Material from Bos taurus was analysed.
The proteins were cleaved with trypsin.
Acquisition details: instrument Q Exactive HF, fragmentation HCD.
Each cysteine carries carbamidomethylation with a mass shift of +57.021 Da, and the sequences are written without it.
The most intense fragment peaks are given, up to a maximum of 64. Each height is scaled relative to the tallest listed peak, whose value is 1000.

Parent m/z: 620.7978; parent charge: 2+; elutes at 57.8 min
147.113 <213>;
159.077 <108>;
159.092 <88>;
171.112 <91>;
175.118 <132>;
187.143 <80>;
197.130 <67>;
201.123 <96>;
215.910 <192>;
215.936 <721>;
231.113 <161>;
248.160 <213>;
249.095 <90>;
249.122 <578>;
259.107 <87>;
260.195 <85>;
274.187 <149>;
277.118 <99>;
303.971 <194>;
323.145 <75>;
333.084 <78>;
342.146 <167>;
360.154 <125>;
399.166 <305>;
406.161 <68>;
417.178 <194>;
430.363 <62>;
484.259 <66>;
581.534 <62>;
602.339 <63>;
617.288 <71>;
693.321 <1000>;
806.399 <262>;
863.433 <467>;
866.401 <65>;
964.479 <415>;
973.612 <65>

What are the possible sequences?
1. EFTGLGN(+0.98)CITK: highly likely

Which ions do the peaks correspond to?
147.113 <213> [y1+];
159.077 <108> [internal-TG];
159.092 <88> [n/a];
171.112 <91> [internal-GL];
175.118 <132> [n/a];
187.143 <80> [n/a];
197.130 <67> [n/a];
201.123 <96> [n/a];
215.910 <192> [n/a];
215.936 <721> [n/a];
231.113 <161> [n/a];
248.160 <213> [y2+];
249.095 <90> [n/a];
249.122 <578> [a2+];
259.107 <87> [b2-H2O+];
260.195 <85> [n/a];
274.187 <149> [n/a];
277.118 <99> [b2+];
303.971 <194> [n/a];
323.145 <75> [n/a];
333.084 <78> [internal-GN(+0.98)C];
342.146 <167> [n/a];
360.154 <125> [b3-H2O+];
399.166 <305> [n/a];
406.161 <68> [n/a];
417.178 <194> [b4-H2O+];
430.363 <62> [n/a];
484.259 <66> [n/a];
581.534 <62> [n/a];
602.339 <63> [n/a];
617.288 <71> [n/a];
693.321 <1000> [y6+];
806.399 <262> [y7+];
863.433 <467> [y8+];
866.401 <65> [n/a];
964.479 <415> [y9+];
973.612 <65> [n/a]

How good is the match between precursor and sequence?
Calc. m/z 620.7975, error +0.4 ppm.

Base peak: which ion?
m/z 693.321 corresponds to y6+, i.e. the last 6 residues (GNCITK), charge 1+.

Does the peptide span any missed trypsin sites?
Missed sites: 0.

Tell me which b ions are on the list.
b2.